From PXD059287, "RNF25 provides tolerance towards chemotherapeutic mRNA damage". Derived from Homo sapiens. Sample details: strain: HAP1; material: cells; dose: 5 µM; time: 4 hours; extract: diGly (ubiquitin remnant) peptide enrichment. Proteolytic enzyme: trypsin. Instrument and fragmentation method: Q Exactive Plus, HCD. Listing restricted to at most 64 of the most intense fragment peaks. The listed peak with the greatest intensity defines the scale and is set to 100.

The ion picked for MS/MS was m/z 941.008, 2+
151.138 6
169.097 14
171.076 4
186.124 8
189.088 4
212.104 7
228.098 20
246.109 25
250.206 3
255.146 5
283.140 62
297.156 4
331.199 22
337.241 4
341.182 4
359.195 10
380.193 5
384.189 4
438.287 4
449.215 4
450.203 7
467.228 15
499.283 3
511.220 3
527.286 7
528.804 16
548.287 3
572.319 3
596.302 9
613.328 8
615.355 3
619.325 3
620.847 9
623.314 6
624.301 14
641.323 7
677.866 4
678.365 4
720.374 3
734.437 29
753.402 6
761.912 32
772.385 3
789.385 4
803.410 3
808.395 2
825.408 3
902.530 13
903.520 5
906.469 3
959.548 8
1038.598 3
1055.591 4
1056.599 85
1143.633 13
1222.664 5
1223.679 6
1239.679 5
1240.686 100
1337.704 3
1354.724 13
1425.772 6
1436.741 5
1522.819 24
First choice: TSGLPANPSPGPAPQATSVK(+4.03) [99%]
Chemical formula: C81H129[2H]4N23O28
Share of listed intensity explained: 88%
Bonds covered: 15 of 19
Protein match: KAT8 regulatory NSL complex subunit 3 (KANSL3, Q9P2N6)
Taxon: Homo sapiens
Observed mass: 1880.001 Da
Stretches of unproven order: T1-S2, P12-A13, P14-A16
Marked peaks:
* 151.138 = y1
* 169.097 = int(PA)
* 171.076 = b2-H2O
* 189.088 = b2
* 212.104 = int(NP)
* 228.098 = b3-H2O
* 246.109 = b3
* 250.206 = y2
* 283.140 = int(PAN)
* 297.156 = int(APQ)
* 331.199 = a4
* 337.241 = y3
* 341.182 = b4-H2O
* 359.195 = b4
* 380.193 = int(PANP)
* 438.287 = y4
* 467.228 = int(PANPS)
* 527.286 = b6
* 528.804 = y11²⁺
* 548.287 = int(PGPAPQ)
* 572.319 = y12²⁺
* 613.328 = a7
* 620.847 = y13²⁺
* 623.314 = b7-H2O
* 624.301 = b7-NH3
* 641.323 = b7
* 677.866 = y14²⁺
* 678.365 = y14²⁺ 13C
* 720.374 = b8-H2O
* 734.437 = y7
* 753.402 = y16-NH3²⁺
* 761.912 = y16²⁺
* 808.395 = b9-NH3
* 825.408 = b9
* 902.530 = y9
* 959.548 = y10
* 1038.598 = y11-H2O
* 1056.599 = y11
* 1143.633 = y12
* 1222.664 = y13-H2O
* 1240.686 = y13
* 1337.704 = y14-NH3
* 1354.724 = y14
* 1425.772 = y15
* 1522.819 = y16